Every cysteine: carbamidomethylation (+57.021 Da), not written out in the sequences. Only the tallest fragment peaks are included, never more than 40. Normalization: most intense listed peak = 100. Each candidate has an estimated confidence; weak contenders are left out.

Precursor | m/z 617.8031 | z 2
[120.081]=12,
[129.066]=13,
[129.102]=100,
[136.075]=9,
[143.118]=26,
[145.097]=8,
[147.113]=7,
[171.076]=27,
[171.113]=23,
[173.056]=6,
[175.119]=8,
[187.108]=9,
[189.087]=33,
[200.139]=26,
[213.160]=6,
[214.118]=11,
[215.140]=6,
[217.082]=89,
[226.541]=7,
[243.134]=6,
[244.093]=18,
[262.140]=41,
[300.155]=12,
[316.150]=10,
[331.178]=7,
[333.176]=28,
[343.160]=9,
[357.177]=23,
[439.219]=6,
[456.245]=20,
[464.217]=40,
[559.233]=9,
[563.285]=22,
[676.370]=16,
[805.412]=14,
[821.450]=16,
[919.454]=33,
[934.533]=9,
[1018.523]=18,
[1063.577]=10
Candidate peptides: {"TDVNELVMAKD": "firm"}
Modifications: none | Molecular formula: C51H87N13O20S | Matched intensity: 61% | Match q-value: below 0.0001 | Source protein: Maltose-binding periplasmic protein (Ferpe_0984, H9UC51) | Residues: 325-335 | Taxon: Fervidobacterium pennivorans | Termini: one end was not made by the enzyme | Order not fixed by the main ion series: T1-D2, K10-D11
Interpreted peaks: 189.09: a2, 200.14: int. AK, 213.16: int. LV, 214.12: int. VN, 215.14: int. EL-CO, 217.08: b2, 243.13: int. EL, 244.09: int. NE, 262.14: y2, 316.15: b3, 331.18: int. MAK, 333.18: y3, 343.16: int. VNE, 357.18: int. NEL, 456.25: int. VNEL, 464.22: y4, 559.23: b5, 563.29: y5, 676.37: y6, 805.41: y7, 919.45: y8, 1018.52: y9

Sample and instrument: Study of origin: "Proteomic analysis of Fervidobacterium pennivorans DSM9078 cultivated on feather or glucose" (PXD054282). The biological source of the sample is Fervidobacterium pennivorans DSM 9078. The study asks which enzymes the thermophilic anaerobe Fervidobacterium pennivorans DSM 9078 uses to degrade chicken feather keratin. Cells were grown with feather or glucose as the sole carbon source, and both the cellular proteome and the exoproteome were analysed by label-free shotgun proteomics. Sample conditions: strain: DSM 9078; genome: CP003260. Proteolytic enzyme: trypsin. Spectrometer: Orbitrap Exploris 480.